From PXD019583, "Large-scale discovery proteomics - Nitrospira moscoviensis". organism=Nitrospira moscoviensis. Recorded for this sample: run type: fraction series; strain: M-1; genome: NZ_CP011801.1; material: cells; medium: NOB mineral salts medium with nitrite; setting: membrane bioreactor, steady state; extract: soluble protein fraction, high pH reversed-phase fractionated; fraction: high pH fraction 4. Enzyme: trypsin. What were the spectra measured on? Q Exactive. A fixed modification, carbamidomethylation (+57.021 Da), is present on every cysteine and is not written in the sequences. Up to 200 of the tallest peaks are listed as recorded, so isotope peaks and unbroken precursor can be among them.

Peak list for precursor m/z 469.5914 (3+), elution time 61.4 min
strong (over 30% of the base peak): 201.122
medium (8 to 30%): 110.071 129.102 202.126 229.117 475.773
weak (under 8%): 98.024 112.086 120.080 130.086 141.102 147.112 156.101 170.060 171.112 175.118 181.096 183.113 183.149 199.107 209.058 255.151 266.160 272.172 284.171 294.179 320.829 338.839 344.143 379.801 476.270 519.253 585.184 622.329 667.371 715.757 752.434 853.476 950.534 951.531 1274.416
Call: DIDLPTLQNIHK, firm
Formula: C62H103N17O20; Calculated monoisotopic mass: 1405.7565 Da; Mass error: -3.0 ppm; Bonds covered: 7 of 11; Protein match: Geranylgeranyl pyrophosphate synthase, chloroplastic (GGPS, A0A0K2G8U0); Observed mass: 1405.752 Da; Order not shown by the fragments: D1-I2, L7-I10
Annotated peaks:
a2	201.122
y8²⁺	475.773
b2	229.117
imm H	110.071
a2+i	202.126
y1-H2O	129.102
y2	284.171
y7	853.476
y6	752.434
PT-CO internal	171.112
y1	147.112
PT internal	199.107
y8	950.534
y2-H2O	266.160
y8²⁺+i	476.270
PT-H2O internal	181.096
y1-NH3	130.086
b3	344.143
y8+i	951.531
y5-NH3	622.329
PTLQNI internal	667.371